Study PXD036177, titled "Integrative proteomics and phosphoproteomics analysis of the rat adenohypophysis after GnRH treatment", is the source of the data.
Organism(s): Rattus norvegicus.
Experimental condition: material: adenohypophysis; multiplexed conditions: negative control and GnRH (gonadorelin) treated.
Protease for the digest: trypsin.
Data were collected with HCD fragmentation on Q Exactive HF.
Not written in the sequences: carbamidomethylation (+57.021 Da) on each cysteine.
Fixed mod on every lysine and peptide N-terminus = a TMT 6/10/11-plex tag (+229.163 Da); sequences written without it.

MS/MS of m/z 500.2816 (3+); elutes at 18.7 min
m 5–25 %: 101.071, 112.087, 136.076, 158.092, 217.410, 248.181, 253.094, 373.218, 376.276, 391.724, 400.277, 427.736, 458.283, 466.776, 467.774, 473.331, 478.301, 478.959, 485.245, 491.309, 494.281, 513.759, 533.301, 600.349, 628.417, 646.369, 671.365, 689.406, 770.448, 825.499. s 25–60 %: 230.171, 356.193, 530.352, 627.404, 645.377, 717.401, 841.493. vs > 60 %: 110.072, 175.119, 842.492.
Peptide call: LDTSAHDGPK
Confidence: 99%
Lower-ranked matches: none
Modified residues: only the fixed ones
Formula: C59[13C]8H109N15[15N]2O21
Monoisotopic mass: 1497.8193 Da
Error: +2.4 ppm
Explained intensity: 44%
Bond coverage: 7 of 9
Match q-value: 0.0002
Species: Rattus norvegicus
Precursor neutral mass: 1497.823 Da
Order not fixed by the main ion series: L1-D2, T3-S4
Identified fragments:
| m/z | ion |
|---|---|
| 376.276 | y1 |
| 473.331 | y2 |
| 530.352 | y3 |
| 645.377 | y4 |
| 391.724 | y5++ |
| 458.283 | b2 |
| 646.369 | b4 |
| 717.401 | b5 |
| 427.736 | b6++ |
| 485.245 | b7++ |
| 513.759 | b8++ |
| 689.406 | a5 |
| 494.281 | precursor-H2O+++ |
| 110.072 | imm. H |
| 230.171 | whole tag |